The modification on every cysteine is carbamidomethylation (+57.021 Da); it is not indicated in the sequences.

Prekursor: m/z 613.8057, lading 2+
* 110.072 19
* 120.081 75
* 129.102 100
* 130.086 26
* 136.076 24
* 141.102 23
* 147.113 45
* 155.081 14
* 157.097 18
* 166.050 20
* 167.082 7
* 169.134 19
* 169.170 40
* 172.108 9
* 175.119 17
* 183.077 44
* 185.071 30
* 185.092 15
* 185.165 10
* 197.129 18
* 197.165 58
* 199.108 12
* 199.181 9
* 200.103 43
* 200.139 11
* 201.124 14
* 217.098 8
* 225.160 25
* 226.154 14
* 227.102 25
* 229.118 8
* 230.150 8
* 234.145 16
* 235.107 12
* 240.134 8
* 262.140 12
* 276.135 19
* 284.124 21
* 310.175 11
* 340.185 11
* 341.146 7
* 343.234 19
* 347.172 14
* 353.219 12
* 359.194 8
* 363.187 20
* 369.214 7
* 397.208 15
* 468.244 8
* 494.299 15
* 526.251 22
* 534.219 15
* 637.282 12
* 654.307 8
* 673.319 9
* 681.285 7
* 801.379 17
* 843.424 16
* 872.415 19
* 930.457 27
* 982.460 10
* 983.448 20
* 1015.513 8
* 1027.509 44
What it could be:
1) AQPSSFDFLSK (prob. 99%)
Molecular formula: C56H83N13O18
Share of listed intensity explained: 38%
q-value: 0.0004
Neutral mass: 1225.597 Da
Fragment ions:
* 110.072 19 = none
* 120.081 75 = Imm-F
* 129.102 100 = y1-H2O
* 130.086 26 = y1-NH3
* 136.076 24 = none
* 141.102 23 = none
* 147.113 45 = y1
* 155.081 14 = none
* 157.097 18 = none
* 166.050 20 = none
* 167.082 7 = none
* 169.134 19 = none
* 169.170 40 = none
* 172.108 9 = a2
* 175.119 17 = none
* 183.077 44 = b2-NH3
* 185.071 30 = none
* 185.092 15 = none
* 185.165 10 = none
* 197.129 18 = none
* 197.165 58 = none
* 199.108 12 = none
* 199.181 9 = none
* 200.103 43 = b2
* 200.139 11 = none
* 201.124 14 = none
* 217.098 8 = none
* 225.160 25 = none
* 226.154 14 = none
* 227.102 25 = none
* 229.118 8 = none
* 230.150 8 = none
* 234.145 16 = y2
* 235.107 12 = none
* 240.134 8 = none
* 262.140 12 = none
* 276.135 19 = none
* 284.124 21 = none
* 310.175 11 = none
* 340.185 11 = none
* 341.146 7 = none
* 343.234 19 = none
* 347.172 14 = none
* 353.219 12 = none
* 359.194 8 = none
* 363.187 20 = none
* 369.214 7 = none
* 397.208 15 = none
* 468.244 8 = none
* 494.299 15 = y4
* 526.251 22 = none
* 534.219 15 = PSSFD internal
* 637.282 12 = none
* 654.307 8 = none
* 673.319 9 = none
* 681.285 7 = PSSFDF internal
* 801.379 17 = none
* 843.424 16 = y7
* 872.415 19 = none
* 930.457 27 = y8
* 982.460 10 = none
* 983.448 20 = none
* 1015.513 8 = none
* 1027.509 44 = y9

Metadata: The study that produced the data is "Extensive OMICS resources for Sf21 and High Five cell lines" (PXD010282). The study's record names Spodoptera frugiperda and Trichoplusia ni. Recorded for this sample: strain: Sf21; material: cells; extract: tryptic peptides, high pH reversed-phase prefractionated; method: MaxQuant Andromeda peak list, HCD FTMS. Digest: trypsin. Peaks come from MaxQuant's processed lists, in which most multiply charged fragments are given as 1+.